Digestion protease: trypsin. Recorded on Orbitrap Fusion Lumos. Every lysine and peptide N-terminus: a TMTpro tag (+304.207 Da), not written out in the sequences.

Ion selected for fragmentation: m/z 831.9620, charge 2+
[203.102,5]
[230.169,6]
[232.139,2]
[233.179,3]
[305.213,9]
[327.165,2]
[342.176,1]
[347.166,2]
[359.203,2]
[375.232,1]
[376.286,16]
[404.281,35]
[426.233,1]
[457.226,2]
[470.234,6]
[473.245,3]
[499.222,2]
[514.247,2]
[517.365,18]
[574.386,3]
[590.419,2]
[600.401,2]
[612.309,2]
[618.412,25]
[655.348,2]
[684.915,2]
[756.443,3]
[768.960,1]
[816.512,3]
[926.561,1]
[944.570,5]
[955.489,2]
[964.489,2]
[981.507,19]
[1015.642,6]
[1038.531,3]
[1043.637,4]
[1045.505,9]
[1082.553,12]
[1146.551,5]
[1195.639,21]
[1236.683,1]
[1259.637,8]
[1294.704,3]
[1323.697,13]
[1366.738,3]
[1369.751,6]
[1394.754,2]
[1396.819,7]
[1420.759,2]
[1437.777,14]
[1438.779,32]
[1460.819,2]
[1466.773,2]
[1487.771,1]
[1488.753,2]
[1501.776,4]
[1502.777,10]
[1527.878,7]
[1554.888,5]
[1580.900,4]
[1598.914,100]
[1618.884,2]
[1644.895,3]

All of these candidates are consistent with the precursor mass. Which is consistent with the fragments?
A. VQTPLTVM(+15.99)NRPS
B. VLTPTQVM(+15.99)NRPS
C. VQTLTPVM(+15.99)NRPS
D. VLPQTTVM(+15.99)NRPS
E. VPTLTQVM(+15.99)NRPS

Final answer: B, VLTPTQVM(+15.99)NRPS.

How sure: 99%
Fragment matches: b1 = 404.281 | b3 = 618.412 | y11-CH4SO = 1195.639 | y9-CH4SO = 981.507 | b2 = 517.365 | a1 = 376.286 | y10-CH4SO = 1082.553 | whole tag = 305.213 | y9 = 1045.505 | y11 = 1259.637 | b10-CH4SO = 1396.819 | a7 = 1015.642 | y2 = 203.102 | y10 = 1146.551 | b6 = 944.570 | b7 = 1043.637 | b5 = 816.512 | y4 = 473.245 | b10 = 1460.819 | b3-H2O = 600.401 | y9-H2O^2 = 514.247 | PTQ internal = 327.165 | y3 = 359.203 | a3 = 590.419 | y6-CH4SO = 655.348 | y3-NH3 = 342.176 | PTQV internal = 426.233 | b6-H2O = 926.561